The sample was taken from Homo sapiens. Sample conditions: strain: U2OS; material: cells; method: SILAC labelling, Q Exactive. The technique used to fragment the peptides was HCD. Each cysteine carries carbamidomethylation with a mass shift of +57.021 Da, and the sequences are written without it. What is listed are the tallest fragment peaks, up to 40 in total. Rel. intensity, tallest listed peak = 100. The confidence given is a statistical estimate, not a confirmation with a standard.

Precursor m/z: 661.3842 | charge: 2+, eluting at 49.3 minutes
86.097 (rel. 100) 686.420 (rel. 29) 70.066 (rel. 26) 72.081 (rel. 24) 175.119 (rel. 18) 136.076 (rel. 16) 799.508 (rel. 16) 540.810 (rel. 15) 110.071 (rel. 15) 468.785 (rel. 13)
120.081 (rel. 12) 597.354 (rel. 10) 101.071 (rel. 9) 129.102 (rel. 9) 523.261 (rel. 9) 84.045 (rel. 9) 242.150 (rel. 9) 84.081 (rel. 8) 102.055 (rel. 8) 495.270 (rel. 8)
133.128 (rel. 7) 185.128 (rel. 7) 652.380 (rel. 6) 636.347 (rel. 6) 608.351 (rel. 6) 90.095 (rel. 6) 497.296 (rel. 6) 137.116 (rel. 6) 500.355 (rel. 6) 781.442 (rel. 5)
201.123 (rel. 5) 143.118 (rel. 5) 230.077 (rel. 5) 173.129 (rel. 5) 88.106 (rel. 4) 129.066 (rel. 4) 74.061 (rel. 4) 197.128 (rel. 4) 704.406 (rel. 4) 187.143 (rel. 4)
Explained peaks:
y(1)+	175.119
y(4)+	500.355
y(6)+	686.420
y(7)+	799.508
y(8)++	468.785
y(9)++	497.296
y(10)++	540.810
y(11)++	597.354
b(2)+	129.066
b(3)+	242.150
b(6)+	523.261
b(7)+	636.347
a(2)+	101.071
a(6)+	495.270
a(7)+	608.351
parent-H2O++	652.380
internal LS-CO	173.129
internal AL	185.128
internal LS	201.123
imm. V	72.081
imm. E-H2O	84.045
imm. L/I	86.097
imm. E	102.055
imm. H	110.071
Candidates, best first:
* GALSGHLGEVLIR (0.99)
Bonds covered: 8 of 12 | From protein: Small nuclear ribonucleoprotein F (SNRPF, P62306) | Residues: 53-65 | Residues the ladder does not order: G1-A2, G8-E9, V10-I12